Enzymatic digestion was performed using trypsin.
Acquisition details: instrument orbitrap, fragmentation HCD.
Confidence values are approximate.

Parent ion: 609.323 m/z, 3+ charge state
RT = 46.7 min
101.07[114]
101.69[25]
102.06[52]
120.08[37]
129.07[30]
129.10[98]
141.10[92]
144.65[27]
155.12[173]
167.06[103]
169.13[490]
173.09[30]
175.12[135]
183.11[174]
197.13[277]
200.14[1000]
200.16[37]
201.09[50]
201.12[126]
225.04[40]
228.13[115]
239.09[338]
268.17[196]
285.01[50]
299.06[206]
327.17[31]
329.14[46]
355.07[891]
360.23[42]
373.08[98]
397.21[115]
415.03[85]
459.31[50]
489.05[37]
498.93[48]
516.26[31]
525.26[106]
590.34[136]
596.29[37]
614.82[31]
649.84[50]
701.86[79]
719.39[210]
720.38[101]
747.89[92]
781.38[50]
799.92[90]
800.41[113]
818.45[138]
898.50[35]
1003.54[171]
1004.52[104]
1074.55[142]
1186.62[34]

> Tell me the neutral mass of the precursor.
In daltons, 1824.947, from (m/z − 1.00728) × 3.

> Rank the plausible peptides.
NLPVAEQAGQVEMVK[Carbamidomethyl]R - fairly confident, 90%

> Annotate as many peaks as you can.
a(2) 200.14
y(5) 719.39
int PVA 268.17
y(8) 1003.54
y(4) 590.34
y(1) 175.12
int PVAE 397.21
b(2) 228.13
imm(Q) 101.07
int PVAEQ 525.26
y(14)²⁺ 799.92
y(12)²⁺ 701.86
imm(E) 102.06
y(3) 459.31
int AEQ 329.14
y(2) 360.23

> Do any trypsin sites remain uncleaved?
No missed cleavages.

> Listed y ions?
y1, y2, y3, y4, y5, y8, y12 and y14.

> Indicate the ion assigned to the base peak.
The peak at m/z 200.14 belongs to a(2), i.e. the first 2 residues (NL), charge 1+, minus CO.